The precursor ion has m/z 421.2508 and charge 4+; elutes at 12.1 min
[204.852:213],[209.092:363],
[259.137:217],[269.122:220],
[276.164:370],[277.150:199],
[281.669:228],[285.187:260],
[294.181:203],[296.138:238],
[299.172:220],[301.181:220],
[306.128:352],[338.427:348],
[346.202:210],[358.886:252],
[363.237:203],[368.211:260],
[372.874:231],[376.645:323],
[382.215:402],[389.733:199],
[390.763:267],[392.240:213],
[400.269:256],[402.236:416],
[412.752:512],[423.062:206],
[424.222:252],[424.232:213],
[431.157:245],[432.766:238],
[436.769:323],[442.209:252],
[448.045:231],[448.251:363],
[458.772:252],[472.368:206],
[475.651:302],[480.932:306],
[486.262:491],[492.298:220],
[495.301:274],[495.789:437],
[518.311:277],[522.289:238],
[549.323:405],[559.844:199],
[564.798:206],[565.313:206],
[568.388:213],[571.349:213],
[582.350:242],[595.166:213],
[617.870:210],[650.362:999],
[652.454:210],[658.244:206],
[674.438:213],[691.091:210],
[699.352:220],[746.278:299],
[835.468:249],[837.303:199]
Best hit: GVKYVTKAGKFQVRT
Match confidence: highly likely, 90%
Mods: none
Error: +3.9 ppm
Share of listed intensity explained: 19%
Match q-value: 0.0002
Taxon: Mus musculus
Observed mass: 1680.974 Da
Annotation: 650.36 y5; 486.26 y4-NH3; 276.16 y2; 448.25 b4; 285.19 b3; 835.47 y7; 259.14 y2-NH3; 617.87 y11^2+; 389.73 y6^2+

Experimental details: The biological material was derived from Mus musculus. Sample conditions: material: pancreas; extract: endogenous peptide extract. The spectra come from peptides that were not subjected to protease digestion. Mass spectrometer: timsTOF HT.